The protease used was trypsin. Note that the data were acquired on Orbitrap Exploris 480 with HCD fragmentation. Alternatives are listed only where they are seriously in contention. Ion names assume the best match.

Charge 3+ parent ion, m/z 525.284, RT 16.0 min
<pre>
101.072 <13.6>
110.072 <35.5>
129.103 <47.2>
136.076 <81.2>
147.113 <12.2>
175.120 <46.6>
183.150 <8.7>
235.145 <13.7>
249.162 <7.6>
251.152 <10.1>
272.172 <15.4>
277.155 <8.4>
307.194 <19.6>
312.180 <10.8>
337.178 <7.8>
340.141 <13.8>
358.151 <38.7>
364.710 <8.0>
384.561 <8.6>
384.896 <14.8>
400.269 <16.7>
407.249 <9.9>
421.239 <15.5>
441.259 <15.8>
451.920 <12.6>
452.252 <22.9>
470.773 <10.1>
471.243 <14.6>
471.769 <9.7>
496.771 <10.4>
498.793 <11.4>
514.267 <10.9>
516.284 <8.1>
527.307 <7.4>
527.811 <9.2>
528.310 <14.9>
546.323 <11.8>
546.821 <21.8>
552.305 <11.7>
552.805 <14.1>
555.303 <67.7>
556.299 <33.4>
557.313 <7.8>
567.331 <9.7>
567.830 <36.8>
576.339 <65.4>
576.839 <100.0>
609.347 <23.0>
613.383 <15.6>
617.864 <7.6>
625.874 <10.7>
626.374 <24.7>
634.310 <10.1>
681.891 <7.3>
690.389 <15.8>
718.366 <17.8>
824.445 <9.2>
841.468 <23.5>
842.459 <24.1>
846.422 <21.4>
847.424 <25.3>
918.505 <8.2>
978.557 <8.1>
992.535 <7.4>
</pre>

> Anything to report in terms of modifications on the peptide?
No modification to report.

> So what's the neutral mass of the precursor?
1572.830 Da, found by subtracting 1.00728 from the m/z and multiplying the difference by 3.

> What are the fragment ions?
y1 +R 175.120, y2 +P 272.172, y3 +K 400.269, y6 +GGV 613.383, y6++ 307.194, y9 +GGN 841.468, y9++ 421.239, y10++ +V 470.773, y11++ +Y 552.305, y13+++ +HL 451.920, b3 +GYH 358.151, b4 +L 471.243, b5 +Y 634.310, b8 +VGG 847.424, y9-NH3 824.445, b3-H2O 340.141, Imm-H 110.072, Imm-Y 136.076, y11++ iso1 552.805

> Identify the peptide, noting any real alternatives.
  GYHLYVGGNGGVKPR (very strong)
Likely also present: RVGGANYQVPIEVRPERR, 4+, precursor 524.79. Ions: b5 441.259, b6 555.303, b7 718.366, b8 846.422